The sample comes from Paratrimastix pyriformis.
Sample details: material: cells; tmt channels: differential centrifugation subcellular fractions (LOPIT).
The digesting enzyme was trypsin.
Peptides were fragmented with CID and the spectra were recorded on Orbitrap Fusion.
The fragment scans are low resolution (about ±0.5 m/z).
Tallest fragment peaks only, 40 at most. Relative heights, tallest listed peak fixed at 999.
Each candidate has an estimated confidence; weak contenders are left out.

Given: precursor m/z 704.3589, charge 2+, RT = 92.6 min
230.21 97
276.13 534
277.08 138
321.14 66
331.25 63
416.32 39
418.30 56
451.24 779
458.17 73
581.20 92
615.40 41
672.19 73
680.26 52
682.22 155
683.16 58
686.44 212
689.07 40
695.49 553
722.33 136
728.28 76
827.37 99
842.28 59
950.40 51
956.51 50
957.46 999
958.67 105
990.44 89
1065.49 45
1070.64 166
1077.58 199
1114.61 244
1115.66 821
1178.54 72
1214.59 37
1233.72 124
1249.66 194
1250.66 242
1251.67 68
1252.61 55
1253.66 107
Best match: (+229.16)-TSYFNDLYR
Confidence: secure
Could also be: none
PTMs: a TMT 6/10/11-plex tag on the N-terminus
Organism: Paratrimastix pyriformis
Observed mass: 1406.703 Da
Marked peaks: y2-NH3 at 321.14 | b1 at 331.25 | b2 at 418.30 | y3 at 451.24 | b3 at 581.20 | y5 at 680.26 | prec-H2O²⁺ at 695.49 | b4 at 728.28 | y6 at 827.37 | b5 at 842.28 | b6 at 957.46 | y7 at 990.44 | b7 at 1070.64 | y8 at 1077.58 | b8 at 1233.72